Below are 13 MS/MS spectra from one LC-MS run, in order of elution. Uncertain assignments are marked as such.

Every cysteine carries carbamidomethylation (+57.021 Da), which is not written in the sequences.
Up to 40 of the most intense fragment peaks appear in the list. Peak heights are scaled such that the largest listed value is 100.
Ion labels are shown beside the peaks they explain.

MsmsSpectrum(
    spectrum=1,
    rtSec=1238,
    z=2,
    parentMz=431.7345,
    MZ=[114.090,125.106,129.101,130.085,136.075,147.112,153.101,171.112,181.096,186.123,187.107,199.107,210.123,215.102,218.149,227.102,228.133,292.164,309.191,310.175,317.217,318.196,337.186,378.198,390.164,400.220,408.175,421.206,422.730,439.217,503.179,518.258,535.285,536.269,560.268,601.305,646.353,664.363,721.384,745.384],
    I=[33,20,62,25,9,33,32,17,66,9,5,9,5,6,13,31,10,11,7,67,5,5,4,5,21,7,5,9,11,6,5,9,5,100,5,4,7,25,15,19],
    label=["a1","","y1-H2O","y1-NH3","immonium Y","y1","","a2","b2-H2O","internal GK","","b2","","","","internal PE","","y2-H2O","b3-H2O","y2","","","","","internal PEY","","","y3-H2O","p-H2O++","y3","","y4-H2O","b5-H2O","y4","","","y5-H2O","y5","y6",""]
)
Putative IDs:
#1 [Acetyl]-VGKPEYK 90%
Formula: C40H63N9O12; Error: -6.0 ppm; Explained intensity: 79%; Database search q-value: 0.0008; Species: Flavobacterium johnsoniae; Measured neutral mass: 861.454 Da

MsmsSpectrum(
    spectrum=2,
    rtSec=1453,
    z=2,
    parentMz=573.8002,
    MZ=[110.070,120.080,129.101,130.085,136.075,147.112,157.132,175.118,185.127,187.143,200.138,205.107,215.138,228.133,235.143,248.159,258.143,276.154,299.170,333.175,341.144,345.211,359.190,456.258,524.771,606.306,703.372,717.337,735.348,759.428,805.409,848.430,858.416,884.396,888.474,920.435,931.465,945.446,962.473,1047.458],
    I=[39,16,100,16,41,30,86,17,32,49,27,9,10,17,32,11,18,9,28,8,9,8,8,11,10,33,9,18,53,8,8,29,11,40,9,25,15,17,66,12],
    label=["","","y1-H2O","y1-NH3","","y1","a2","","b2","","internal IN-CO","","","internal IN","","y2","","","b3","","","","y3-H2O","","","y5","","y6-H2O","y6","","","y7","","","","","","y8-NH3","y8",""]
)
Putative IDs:
#1 AINIETQETK 99%
Formula: C48H83N13O19; Error: -6.1 ppm; Explained intensity: 57%; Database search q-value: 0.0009; Species: Flavobacterium johnsoniae; Measured neutral mass: 1145.586 Da; Termini: one end was not made by the enzyme

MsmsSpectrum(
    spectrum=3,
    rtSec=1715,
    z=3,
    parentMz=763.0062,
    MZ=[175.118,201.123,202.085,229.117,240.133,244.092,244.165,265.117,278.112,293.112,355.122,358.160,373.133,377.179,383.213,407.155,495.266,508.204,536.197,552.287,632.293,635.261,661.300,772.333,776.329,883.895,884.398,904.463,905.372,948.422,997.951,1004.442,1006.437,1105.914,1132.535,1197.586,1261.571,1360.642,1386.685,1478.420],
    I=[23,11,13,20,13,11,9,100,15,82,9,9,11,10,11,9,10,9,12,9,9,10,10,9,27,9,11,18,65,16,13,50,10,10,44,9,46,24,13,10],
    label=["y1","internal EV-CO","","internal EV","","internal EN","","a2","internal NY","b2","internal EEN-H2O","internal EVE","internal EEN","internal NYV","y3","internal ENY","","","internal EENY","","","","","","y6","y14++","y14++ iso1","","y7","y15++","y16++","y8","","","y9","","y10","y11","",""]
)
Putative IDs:
#1 YEVEENYVEKVETM[Dioxidation]EHAR 85%
Formula: C97H147N25O37S; Error: -6.2 ppm; Explained intensity: 79%; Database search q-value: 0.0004; Species: Flavobacterium johnsoniae; Measured neutral mass: 2285.997 Da

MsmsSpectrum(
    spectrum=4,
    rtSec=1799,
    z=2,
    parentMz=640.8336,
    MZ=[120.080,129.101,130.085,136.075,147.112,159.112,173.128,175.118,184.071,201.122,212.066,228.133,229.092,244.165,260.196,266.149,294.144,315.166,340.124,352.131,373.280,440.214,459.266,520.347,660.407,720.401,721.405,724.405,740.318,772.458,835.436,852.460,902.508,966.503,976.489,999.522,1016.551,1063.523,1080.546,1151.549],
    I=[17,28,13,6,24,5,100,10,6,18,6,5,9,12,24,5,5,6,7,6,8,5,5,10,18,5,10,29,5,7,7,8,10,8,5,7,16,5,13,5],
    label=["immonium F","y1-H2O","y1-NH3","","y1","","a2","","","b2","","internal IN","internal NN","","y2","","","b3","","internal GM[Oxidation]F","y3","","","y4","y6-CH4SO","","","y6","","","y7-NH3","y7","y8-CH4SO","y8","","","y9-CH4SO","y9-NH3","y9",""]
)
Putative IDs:
#1 SINNQGM[Oxidation]FILK 99%
Formula: C56H93N15O17S; Error: -5.3 ppm; Explained intensity: 77%; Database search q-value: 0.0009; Species: Flavobacterium johnsoniae; Measured neutral mass: 1279.653 Da; Termini: one end was not made by the enzyme

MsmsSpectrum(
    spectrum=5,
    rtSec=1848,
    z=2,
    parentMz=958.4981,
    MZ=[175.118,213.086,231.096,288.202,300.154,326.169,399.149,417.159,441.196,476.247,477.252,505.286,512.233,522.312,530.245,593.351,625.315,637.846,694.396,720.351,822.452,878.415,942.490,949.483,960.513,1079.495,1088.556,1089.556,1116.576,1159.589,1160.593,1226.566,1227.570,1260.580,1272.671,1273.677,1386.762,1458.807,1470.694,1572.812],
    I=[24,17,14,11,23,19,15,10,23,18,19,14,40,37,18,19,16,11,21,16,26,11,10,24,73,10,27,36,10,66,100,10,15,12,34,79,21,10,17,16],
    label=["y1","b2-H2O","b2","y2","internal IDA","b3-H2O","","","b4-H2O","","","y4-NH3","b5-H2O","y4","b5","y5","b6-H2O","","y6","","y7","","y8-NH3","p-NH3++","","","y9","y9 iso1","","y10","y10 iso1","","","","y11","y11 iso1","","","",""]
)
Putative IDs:
#1 ETIDALIAEHQTAPHLR as its M+1 isotope 98%
Formula: C83H135N25O27; Explained intensity: 70%; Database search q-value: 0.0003; Species: Flavobacterium johnsoniae; Measured neutral mass: 1914.982 Da (M+1 peak)

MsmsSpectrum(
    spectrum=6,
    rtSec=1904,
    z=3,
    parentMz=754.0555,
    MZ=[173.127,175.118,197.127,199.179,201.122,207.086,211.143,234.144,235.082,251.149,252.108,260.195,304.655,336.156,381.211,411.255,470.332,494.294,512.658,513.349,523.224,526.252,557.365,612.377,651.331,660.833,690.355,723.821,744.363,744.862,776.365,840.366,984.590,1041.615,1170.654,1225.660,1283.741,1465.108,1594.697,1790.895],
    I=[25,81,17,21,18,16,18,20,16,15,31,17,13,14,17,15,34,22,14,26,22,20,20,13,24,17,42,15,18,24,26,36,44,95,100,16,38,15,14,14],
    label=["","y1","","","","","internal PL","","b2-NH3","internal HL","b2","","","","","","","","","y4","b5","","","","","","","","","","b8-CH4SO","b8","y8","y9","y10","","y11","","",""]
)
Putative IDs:
#1 HNN[Deamidated]GVIGM[Oxidation]HLEGPFLNPLKR 90%
Formula: C100H158N30O28S; Error: -6.0 ppm; Explained intensity: 51%; Species: Flavobacterium johnsoniae; Measured neutral mass: 2259.145 Da

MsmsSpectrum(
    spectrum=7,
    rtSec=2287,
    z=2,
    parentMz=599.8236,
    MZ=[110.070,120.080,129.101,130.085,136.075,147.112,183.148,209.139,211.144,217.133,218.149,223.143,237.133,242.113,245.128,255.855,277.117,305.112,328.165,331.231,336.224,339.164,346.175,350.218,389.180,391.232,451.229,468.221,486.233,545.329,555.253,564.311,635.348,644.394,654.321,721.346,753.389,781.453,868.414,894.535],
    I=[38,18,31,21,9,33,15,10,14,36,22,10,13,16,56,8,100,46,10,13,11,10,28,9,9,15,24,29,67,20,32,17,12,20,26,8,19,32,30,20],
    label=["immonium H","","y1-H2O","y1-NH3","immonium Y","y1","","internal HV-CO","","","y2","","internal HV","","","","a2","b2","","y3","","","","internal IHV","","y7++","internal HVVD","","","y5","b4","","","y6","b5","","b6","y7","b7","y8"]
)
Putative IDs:
#1 [Delta:H(2)C(2)]-DYIHVVDLAK 85%
Error: -5.6 ppm; Explained intensity: 61%; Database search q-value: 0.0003; Species: Flavobacterium johnsoniae; Measured neutral mass: 1197.633 Da

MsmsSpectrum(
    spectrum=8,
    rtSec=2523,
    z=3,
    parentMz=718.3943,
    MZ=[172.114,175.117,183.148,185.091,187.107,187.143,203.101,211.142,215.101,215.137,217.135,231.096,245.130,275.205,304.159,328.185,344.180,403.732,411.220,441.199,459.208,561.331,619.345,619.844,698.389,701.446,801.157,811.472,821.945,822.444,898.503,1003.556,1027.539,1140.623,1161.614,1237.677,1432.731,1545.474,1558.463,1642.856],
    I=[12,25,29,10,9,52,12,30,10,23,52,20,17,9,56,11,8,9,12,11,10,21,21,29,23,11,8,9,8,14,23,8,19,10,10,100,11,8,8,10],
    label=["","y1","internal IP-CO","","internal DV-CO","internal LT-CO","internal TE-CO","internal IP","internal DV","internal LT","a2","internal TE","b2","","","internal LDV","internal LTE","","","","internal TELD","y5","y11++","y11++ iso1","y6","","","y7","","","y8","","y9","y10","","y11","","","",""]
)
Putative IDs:
#1 MLTELDVIPLESIHSSLVR as its M+1 isotope 99%
Formula: C95H162N24O30S; Explained intensity: 72%; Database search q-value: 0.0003; Species: Flavobacterium johnsoniae; Measured neutral mass: 2152.161 Da (M+1 peak)

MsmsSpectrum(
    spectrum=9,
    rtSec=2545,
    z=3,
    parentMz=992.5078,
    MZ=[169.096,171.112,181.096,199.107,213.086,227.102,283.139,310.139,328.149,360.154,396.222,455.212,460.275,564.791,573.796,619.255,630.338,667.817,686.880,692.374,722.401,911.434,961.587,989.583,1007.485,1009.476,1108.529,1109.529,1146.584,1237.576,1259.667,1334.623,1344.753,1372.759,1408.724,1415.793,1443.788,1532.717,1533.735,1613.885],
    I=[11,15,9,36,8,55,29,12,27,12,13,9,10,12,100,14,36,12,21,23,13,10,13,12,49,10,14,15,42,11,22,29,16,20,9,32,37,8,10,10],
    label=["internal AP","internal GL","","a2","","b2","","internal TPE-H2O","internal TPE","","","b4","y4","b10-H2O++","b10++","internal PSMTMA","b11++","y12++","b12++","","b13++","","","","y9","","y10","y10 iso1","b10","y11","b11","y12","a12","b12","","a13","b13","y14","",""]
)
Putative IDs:
#1 [Delta:H(2)C(2)]-EALDHGLRIDILAPTPETPSMTMALEK 40%
Measured neutral mass: 2974.502 Da

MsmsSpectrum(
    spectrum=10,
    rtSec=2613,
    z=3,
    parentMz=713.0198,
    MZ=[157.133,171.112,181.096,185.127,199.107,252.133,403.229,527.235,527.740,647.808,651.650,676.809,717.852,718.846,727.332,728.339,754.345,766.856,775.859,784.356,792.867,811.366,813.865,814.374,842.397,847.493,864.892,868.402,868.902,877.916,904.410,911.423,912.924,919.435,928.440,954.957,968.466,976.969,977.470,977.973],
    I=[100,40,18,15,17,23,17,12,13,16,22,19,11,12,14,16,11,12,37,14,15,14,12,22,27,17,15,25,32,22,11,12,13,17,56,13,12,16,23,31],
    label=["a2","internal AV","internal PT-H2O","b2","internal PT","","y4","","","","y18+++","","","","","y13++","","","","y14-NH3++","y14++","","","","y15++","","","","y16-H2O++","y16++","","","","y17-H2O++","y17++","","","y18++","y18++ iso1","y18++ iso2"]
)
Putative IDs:
#1 AIPTAVEGQVLQNFLDANAK plus a calcium ion in place of two protons (+37.947 Da), site not determined 35%
Measured neutral mass: 2136.038 Da

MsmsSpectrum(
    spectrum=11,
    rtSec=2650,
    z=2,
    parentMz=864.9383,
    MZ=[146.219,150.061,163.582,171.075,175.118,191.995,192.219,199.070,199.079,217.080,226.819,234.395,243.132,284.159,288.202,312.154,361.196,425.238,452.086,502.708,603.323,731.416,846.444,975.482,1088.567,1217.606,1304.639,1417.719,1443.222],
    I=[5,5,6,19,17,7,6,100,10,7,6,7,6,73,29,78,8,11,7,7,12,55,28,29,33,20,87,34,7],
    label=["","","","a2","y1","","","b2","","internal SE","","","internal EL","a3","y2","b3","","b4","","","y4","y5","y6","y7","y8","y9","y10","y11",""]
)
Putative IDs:
#1 [Delta:H(2)C(2)]-DGILSELEDKWELR 90%
Error: -6.3 ppm; Explained intensity: 89%; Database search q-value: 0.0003; Species: Flavobacterium johnsoniae; Measured neutral mass: 1727.862 Da

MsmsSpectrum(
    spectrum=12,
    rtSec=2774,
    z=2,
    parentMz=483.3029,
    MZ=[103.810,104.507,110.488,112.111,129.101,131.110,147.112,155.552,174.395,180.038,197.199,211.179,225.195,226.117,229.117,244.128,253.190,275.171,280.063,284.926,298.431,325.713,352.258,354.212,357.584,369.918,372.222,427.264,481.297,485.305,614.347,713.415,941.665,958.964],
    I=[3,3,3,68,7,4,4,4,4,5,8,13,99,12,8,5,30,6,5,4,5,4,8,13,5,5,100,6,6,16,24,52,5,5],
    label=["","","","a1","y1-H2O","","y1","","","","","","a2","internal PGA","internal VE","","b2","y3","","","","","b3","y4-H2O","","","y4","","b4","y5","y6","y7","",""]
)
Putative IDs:
#1 [Delta:H(2)C(2)]-ILVELPGAK 85%
Error: -4.6 ppm; Explained intensity: 82%; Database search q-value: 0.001; Species: Flavobacterium johnsoniae; Measured neutral mass: 964.591 Da

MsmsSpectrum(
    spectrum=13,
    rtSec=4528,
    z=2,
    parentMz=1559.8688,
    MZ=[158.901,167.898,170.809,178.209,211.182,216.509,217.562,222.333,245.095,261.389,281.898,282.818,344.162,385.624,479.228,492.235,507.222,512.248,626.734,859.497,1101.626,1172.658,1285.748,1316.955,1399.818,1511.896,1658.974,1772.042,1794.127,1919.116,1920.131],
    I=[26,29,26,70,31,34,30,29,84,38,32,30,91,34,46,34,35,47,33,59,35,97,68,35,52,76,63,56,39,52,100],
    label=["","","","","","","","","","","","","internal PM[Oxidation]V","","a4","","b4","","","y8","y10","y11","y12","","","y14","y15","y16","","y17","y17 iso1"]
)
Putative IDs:
#1 YPM[Oxidation]VSVFLFVFLFILIAIEVTLSAVNR as its M+1 isotope 85%
Formula: C153H237N31O36S; Explained intensity: 52%; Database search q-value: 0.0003; Species: Flavobacterium johnsoniae; Measured neutral mass: 3117.723 Da (M+1 peak)

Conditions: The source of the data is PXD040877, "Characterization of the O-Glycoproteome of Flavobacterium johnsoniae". The biological material was derived from Flavobacterium johnsoniae UW101. Protease: trypsin. Acquired on Orbitrap Fusion Lumos.